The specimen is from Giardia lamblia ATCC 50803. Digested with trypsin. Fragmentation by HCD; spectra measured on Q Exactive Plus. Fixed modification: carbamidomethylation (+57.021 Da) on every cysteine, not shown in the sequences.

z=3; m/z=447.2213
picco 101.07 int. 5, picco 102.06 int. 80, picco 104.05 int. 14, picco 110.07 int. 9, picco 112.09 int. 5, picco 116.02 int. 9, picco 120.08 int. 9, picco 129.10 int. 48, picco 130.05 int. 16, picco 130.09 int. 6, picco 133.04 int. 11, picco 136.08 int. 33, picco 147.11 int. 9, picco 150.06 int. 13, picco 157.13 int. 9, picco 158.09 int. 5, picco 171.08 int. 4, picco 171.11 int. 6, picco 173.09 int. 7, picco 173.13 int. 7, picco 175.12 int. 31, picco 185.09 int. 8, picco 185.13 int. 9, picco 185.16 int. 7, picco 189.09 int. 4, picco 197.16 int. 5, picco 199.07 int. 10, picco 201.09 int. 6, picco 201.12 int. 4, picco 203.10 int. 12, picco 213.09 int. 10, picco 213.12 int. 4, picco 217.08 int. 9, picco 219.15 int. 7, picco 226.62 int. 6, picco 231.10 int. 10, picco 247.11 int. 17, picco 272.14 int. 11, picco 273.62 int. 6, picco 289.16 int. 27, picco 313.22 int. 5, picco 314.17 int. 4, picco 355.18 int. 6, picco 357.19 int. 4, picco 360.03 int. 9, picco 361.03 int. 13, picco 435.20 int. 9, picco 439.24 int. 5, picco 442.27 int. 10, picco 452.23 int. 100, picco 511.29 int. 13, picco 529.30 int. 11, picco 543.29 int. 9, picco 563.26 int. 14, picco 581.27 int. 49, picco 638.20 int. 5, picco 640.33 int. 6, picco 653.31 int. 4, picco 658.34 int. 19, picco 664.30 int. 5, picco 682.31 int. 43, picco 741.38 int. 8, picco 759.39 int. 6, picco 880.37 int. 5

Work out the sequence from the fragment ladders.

Precursor m/z 447.2213 at 3+ works out to 1338.642 Da neutral mass.

The y-ion series, read from the C-terminus, with a start of 19.018 (water plus a proton):
y1 175.12: +156.10 = R
y2 289.16: +114.04 = N
y3 452.23: +163.07 = Y
y4 581.27: +129.04 = E
y5 682.31: +101.04 = T
From the end of the y ladder to the whole peptide (MH+): 657.34 = a gap (residues unknown)

Reading the b ions from the N-terminus, with a proton (1.007) as the start:
b? 313.22: +312.21 = a mass that would fit R + R
b? 442.27: +129.05 = E
b? 529.30: +87.03 = S
b? 658.34: +129.04 = E
b? 759.39: +101.05 = T

Partial sequence: [312.21]ESETEYNR.

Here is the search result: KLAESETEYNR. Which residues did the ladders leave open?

Gap 312.21 -> KLA (312.216)
Its calculated mass is 1338.642 Da, and the precursor gives 1338.642.

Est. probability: 99%
Fragment ions: 102.06: imm. E | 112.09: imm. R-NH3 | 136.08: imm. Y | 157.13: int(LA-CO) | 158.09: y1-NH3 | 173.09: int(AE-CO) | 175.12: y1 | 185.13: int(LA) | 189.09: int(ES-CO) | 199.07: int(ES-H2O) | 201.09: int(AE) | 203.10: int(ET-CO) | 213.09: int(ET-H2O) | 213.12: b4-NH3²⁺ | 217.08: int(ES) | 226.62: y3²⁺ | 231.10: int(ET) | 272.14: y2-NH3 | 289.16: y2 | 313.22: b3 | 314.17: int(LAE) | 435.20: y3-NH3 | 442.27: b4 | 452.23: y3 | 511.29: b5-H2O | 529.30: b5 | 563.26: y4-H2O | 581.27: y4 | 640.33: b6-H2O | 658.34: b6 | 664.30: y5-H2O | 682.31: y5 | 741.38: b7-H2O | 759.39: b7 | 880.37: y7-H2O